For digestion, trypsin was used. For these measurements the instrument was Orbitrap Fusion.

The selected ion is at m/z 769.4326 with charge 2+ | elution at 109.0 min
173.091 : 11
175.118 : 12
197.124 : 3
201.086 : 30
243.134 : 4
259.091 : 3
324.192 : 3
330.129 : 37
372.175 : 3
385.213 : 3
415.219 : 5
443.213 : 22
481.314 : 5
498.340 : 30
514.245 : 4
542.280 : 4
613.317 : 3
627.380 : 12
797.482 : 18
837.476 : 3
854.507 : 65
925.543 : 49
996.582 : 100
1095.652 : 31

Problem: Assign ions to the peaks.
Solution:
- 175.118: y1
- 498.340: y4
- 627.380: y5
- 797.482: y7
- 854.507: y8
- 925.543: y9
- 996.582: y10
- 1095.652: y11
- 201.086: b2
- 330.129: b3
- 443.213: b4
- 542.280: b5
- 613.317: b6
- 481.314: y4-NH3
- 837.476: y8-NH3
- 173.091: a2
- 415.219: a4
- 243.134: int(EL)
- 259.091: int(EE)
- 372.175: int(EEL)

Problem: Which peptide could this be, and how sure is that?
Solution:
1) AEELVAAGGLEPILR, probability 99%

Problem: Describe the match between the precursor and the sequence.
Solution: The theoretical m/z is 769.4329, which gives an error of -0.3 ppm.

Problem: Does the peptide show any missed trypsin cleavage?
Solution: There are none.